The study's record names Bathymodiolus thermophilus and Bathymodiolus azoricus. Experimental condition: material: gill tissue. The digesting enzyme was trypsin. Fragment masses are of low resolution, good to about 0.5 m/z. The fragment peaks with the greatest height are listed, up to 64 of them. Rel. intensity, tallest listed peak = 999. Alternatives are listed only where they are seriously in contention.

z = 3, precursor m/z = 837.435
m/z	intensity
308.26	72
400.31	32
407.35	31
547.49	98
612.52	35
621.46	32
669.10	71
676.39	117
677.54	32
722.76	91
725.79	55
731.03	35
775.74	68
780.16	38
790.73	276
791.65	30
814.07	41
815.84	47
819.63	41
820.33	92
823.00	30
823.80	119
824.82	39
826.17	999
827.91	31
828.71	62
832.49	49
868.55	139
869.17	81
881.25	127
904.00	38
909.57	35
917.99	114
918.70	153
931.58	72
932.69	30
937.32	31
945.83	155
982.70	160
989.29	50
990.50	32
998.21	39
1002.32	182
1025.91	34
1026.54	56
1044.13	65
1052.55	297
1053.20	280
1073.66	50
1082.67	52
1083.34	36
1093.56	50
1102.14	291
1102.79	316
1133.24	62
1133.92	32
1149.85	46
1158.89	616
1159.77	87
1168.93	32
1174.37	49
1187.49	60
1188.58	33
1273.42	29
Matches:
#1 GHLVTLEDSDRINEVGVESITAR: 0.99
Formula: C105H176N32O39
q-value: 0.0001
Residues the ladder does not order: G1-H2, R11-E14, S19-I20, A22-R23
Peak annotations:
308.26	72	b3
400.31	32	unassigned
407.35	31	b4
547.49	98	y5
612.52	35	unassigned
621.46	32	b6
669.10	71	unassigned
676.39	117	y6
677.54	32	y6 13C
722.76	91	y13++
725.79	55	unassigned
731.03	35	unassigned
775.74	68	unassigned
780.16	38	y14++
790.73	276	b14++
791.65	30	unassigned
814.07	41	unassigned
815.84	47	unassigned
819.63	41	unassigned
820.33	92	unassigned
823.00	30	unassigned
823.80	119	y15++
824.82	39	unassigned
826.17	999	unassigned
827.91	31	unassigned
828.71	62	unassigned
832.49	49	y8
868.55	139	b16++
869.17	81	unassigned
881.25	127	y16++
904.00	38	unassigned
909.57	35	unassigned
917.99	114	b17++
918.70	153	unassigned
931.58	72	y9
932.69	30	y9 13C
937.32	31	unassigned
945.83	155	y17++
982.70	160	b18++
989.29	50	unassigned
990.50	32	unassigned
998.21	39	unassigned
1002.32	182	y18++
1025.91	34	unassigned
1026.54	56	unassigned
1044.13	65	unassigned
1052.55	297	y19++
1053.20	280	unassigned
1073.66	50	unassigned
1082.67	52	b20++
1083.34	36	unassigned
1093.56	50	unassigned
1102.14	291	y20++
1102.79	316	unassigned
1133.24	62	b21++
1133.92	32	unassigned
1149.85	46	unassigned
1158.89	616	y21++
1159.77	87	unassigned
1168.93	32	unassigned
1174.37	49	unassigned
1187.49	60	unassigned
1188.58	33	unassigned
1273.42	29	unassigned